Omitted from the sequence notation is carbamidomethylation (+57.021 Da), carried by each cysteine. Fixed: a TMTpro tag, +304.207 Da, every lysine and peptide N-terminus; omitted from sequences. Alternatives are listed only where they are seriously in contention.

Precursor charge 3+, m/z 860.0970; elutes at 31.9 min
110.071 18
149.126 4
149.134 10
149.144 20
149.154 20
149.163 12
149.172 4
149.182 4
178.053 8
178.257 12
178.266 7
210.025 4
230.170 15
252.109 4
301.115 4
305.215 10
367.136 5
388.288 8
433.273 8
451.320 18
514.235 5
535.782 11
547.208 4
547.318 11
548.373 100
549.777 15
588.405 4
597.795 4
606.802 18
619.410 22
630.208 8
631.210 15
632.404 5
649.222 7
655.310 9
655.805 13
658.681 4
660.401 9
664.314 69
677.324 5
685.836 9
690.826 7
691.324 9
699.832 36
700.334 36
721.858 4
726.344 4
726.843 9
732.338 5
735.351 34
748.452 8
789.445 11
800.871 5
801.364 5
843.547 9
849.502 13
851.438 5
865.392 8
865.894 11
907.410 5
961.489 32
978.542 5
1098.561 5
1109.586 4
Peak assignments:
451.320 → y1 +K
548.373 → y2 +P
619.410 → y3 +A
748.452 → y4 +E
849.502 → y5 +T
978.542 → y6 +E
1109.586 → y7 +M
433.273 → b1 +Q
547.318 → b2 +N
660.401 → b3 +L
789.445 → b4 +E
961.489 → b6 +GD
549.777 → b7^2 +H
606.802 → b8^2 +N
664.314 → b9^2 +D
699.832 → b10^2 +A
735.351 → b11^2 +A
800.871 → b12^2 +M
865.392 → b13^2 +E
597.795 → b8-H2O^2
655.310 → b9-H2O^2
655.805 → b9-NH3^2
690.826 → b10-H2O^2
691.324 → b10-NH3^2
726.344 → b11-H2O^2
726.843 → b11-NH3^2
907.410 → b14-NH3^2
632.404 → a3
252.109 → internal HN
301.115 → internal NDA
367.136 → internal DHN
110.071 → immonium H
305.215 → whole tag
700.334 → b10^2 isotope
865.894 → b13^2 isotope
First choice: QNLEGDHNDAAMETEAPK (confident)
Mods: only the fixed ones; Formula: C95[13C]14H174N26[15N]4O39S; Bonds covered: 16 of 17; Protein: Heat shock 70 kDa protein 4L (Hspa4l, P48722); Measured neutral mass: 2577.269 Da; Residues the ladder does not order: G5-D6

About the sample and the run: Source species: Mus musculus. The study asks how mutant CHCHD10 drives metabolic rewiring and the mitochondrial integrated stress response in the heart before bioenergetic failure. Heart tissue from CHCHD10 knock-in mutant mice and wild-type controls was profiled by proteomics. Sample conditions: material: heart. Protease used: trypsin. Spectra from Orbitrap Fusion Lumos, fragmentation method HCD.